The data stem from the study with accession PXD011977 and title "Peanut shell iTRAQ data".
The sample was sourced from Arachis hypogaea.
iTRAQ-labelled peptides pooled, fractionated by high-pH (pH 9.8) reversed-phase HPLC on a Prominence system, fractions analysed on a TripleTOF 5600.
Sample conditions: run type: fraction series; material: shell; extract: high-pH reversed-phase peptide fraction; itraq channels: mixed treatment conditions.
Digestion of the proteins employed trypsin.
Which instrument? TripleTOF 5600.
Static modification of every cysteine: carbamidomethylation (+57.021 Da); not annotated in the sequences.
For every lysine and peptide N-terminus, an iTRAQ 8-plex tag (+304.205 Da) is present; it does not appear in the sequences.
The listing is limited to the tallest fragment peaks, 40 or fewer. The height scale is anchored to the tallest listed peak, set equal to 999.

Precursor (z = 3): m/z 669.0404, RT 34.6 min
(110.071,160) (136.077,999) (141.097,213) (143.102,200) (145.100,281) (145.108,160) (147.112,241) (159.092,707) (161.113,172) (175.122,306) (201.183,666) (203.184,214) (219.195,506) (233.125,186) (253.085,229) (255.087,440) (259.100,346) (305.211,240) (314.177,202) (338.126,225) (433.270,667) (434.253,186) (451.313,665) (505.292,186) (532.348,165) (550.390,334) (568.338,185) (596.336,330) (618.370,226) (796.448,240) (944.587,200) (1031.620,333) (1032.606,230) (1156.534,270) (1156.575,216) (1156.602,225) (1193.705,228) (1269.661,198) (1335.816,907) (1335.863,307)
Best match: QYLSMNDLWVK (confidence 99%)
Elemental formula: C78[13C]14H145N21[15N]2O24S
Mass error: +1.5 ppm
Bonds covered: 7 of 10
Peak identities:
y(1)	451.313
y(2)	550.390
b(1)	433.270
b(2)	596.336
b(4)	796.448
b(7)	1156.575
b(8)	1269.661
a(2)	568.338
imm. Y	136.077
imm. W	159.092
tag ion	305.211